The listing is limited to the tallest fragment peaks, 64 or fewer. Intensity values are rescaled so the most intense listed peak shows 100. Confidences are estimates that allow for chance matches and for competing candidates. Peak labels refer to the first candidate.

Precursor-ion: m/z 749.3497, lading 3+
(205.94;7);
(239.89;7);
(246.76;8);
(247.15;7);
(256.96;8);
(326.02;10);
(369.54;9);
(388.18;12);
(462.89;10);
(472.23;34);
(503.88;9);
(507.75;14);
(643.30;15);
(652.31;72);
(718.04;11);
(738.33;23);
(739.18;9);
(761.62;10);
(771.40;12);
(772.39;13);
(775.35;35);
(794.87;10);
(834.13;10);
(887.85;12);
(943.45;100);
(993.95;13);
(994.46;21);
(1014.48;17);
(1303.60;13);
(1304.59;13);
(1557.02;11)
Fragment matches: y7 = 775.35; y7^2 = 388.18; y9 = 943.45; y9^2 = 472.23; y10 = 1014.48; y10^2 = 507.75; y14^2 = 738.33; y15^2 = 794.87; y19^2 = 993.95; b8 = 771.40; b13 = 1303.60; b13+i = 1304.59
Best match: STAPETAIECTQAPAPASEDEK (strong)
Elemental formula: C92H148N24O39S; Theoretical neutral mass: 2245.0056 Da; Explained intensity: 53%; Bonds covered: 6 of 21; Source protein: Chromodomain-helicase-DNA-binding protein 4 (CHD4, Q14839); Protein's organism: Homo sapiens

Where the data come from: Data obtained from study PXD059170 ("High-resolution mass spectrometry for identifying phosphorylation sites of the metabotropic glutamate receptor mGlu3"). Source organism: Homo sapiens. Sample details: strain: HEK293F; material: purified mGlu3-beta-arrestin1-scFv30 protein complex; genotype: co-expression of FLAG-mGlu3, beta-arrestin1-scFv30 and GRK2; medium: SMM293-TII expression medium; time: 48 h post-transfection; extract: Fe-NTA phosphopeptide enrichment of tryptic digest. Proteins were cut into peptides with trypsin. Acquisition details: instrument Orbitrap Fusion, fragmentation CID.